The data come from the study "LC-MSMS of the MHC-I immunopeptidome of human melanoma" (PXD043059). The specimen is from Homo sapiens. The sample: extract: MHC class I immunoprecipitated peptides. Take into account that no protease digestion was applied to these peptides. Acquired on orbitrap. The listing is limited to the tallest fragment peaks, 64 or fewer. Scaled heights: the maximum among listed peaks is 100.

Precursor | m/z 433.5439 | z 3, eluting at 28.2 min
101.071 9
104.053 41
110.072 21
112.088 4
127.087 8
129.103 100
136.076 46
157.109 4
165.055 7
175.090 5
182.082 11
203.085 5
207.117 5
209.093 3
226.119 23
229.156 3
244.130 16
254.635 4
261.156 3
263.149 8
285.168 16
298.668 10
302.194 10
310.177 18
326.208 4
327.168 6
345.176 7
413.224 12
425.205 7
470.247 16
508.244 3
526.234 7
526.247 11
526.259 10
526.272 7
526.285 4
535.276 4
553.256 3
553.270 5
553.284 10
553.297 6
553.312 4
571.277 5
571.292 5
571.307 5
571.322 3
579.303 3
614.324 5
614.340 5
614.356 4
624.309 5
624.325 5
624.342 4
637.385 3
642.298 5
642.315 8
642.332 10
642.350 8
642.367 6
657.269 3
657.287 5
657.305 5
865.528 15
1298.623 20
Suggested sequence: RQQGTAMTDKY
ID confidence: almost certain, 99%
Could also be: none in contention
PTMs: none | Elemental formula: C53H87N17O19S | Matched intensity: 42% | Bonds covered: 9 of 10 | Taxon: Homo sapiens
Peaks accounted for: 101.071 [imm(Q)], 104.053 [imm(M)], 112.088 [imm(R-NH3)], 136.076 [imm(Y)], 182.082 [y1], 207.117 [b3++], 285.168 [b2], 310.177 [y2], 327.168 [int TDK-H2O], 345.176 [int TDK], 413.224 [b3], 425.205 [y3], 470.247 [b4], 508.244 [y4-H2O], 526.247 [y4], 553.284 [b5-H2O], 571.292 [b5], 614.340 [a6], 624.325 [b6-H2O], 642.332 [b6], 657.287 [y5], 1298.623 [p]